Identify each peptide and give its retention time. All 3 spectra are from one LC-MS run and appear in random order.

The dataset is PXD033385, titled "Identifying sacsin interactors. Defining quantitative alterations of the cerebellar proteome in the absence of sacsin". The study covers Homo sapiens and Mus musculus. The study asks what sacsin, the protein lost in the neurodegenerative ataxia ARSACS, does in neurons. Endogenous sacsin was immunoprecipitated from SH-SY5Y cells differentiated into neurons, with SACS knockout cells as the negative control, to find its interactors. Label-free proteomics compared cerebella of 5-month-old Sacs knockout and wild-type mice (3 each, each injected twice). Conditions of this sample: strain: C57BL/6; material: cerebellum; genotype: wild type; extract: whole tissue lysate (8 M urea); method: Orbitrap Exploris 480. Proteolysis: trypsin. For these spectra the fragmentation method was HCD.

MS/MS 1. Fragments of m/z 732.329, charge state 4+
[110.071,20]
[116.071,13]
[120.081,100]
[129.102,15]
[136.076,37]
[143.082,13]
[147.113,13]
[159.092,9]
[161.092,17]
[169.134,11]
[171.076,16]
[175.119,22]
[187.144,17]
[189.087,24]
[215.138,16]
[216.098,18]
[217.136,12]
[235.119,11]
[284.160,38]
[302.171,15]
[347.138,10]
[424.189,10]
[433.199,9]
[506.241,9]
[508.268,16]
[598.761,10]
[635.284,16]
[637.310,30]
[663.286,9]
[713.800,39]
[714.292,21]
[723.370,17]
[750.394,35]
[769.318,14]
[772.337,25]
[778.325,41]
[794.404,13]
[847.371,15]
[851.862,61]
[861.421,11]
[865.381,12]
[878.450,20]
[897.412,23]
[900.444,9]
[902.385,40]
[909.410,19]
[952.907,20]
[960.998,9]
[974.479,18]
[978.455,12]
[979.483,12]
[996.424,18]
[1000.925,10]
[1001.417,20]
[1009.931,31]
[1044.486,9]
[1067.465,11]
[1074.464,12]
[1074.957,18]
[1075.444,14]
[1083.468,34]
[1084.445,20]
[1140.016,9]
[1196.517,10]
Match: STLMNTLFNTTFETEEASHHEECVR
Confidence in the match: very strong
Interpreted peaks:
110.071  imm H
120.081  imm F
161.092  a2
171.076  b2-18
175.119  y1
187.144  internal TL-28
189.087  b2
215.138  internal TL
216.098  internal NT
284.160  b3-18
302.171  b3
347.138  internal MNT
506.241  y4
598.761  y10^2+
635.284  y5
663.286  y11^2+
713.800  y12^2+
769.318  y13-18^2+
772.337  y6
778.325  y13^2+
851.862  y14^2+
902.385  y15^2+
909.410  y7
952.907  y16^2+
996.424  y8
1000.925  y17-18^2+
1001.417  y17-17^2+
1009.931  y17^2+
1067.465  y9
1074.464  y18-18^2+
1074.957  y18-17^2+
1083.468  y18^2+
1140.016  y19^2+
1196.517  y10
RT: 66.9 min

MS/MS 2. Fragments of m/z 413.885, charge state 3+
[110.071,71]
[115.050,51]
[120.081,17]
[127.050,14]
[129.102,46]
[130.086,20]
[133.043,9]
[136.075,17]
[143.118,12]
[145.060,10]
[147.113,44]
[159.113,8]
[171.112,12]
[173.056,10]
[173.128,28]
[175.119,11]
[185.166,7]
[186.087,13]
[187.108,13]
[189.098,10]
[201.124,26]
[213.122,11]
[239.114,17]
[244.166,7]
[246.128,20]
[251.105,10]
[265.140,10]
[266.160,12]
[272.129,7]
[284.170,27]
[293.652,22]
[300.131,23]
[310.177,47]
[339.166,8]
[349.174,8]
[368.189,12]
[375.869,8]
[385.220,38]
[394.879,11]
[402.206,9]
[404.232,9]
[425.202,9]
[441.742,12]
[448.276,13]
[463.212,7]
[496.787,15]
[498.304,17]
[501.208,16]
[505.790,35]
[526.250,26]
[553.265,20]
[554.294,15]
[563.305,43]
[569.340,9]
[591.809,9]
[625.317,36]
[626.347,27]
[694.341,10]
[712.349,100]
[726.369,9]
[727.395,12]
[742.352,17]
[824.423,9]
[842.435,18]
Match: GGDDRIGALTHK
Confidence in the match: very strong
Interpreted peaks:
110.071  imm H
115.050  b2
129.102  y1-18
130.086  y1-17
147.113  y1
251.105  b5^2+
266.160  y2-18
284.170  y2
368.189  y3-17
375.869  y10^3+
385.220  y3
394.879  y11^3+
448.276  y8^2+
496.787  y9-18^2+
498.304  y4
501.208  b5
505.790  y9^2+
554.294  y10-18^2+
563.305  y10^2+
569.340  y5
591.809  y11^2+
742.352  b8
RT: 25.2 min

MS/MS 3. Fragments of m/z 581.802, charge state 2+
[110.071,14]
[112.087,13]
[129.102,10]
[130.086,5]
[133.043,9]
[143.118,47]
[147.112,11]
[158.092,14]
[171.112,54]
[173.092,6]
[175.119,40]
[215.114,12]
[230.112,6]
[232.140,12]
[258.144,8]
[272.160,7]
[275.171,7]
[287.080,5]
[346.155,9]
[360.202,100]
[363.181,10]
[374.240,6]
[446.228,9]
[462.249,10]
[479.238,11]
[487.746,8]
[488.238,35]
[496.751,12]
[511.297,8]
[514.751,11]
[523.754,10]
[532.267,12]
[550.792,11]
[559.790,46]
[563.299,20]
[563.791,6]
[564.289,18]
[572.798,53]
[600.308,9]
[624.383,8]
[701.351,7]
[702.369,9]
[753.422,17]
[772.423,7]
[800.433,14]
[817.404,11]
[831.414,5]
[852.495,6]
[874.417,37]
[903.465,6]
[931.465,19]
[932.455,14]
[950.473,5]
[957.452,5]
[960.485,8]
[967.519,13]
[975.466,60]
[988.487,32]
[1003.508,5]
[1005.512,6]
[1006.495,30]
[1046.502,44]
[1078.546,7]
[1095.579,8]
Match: VATGDRTVMGR
Confidence in the match: very strong
Interpreted peaks:
112.087  imm R-17
143.118  a2
158.092  y1-17
171.112  b2
173.092  internal AT
175.119  y1
215.114  y2-17
230.112  internal ATG
232.140  y2
272.160  b3
346.155  y3-17
360.202  y6^2+
363.181  y3
446.228  y8^2+
462.249  y4
487.746  y9-18^2+
488.238  y9-17^2+
496.751  y9^2+
523.754  y10-17^2+
532.267  y10^2+
563.299  y5
572.798  prec-18^2+
600.308  b6
701.351  b7
702.369  y6-17
800.433  b8
817.404  y7-17
874.417  y8-17
903.465  a9
931.465  b9
960.485  a10
975.466  y9-17
988.487  b10
1046.502  y10-17
RT: 26.6 min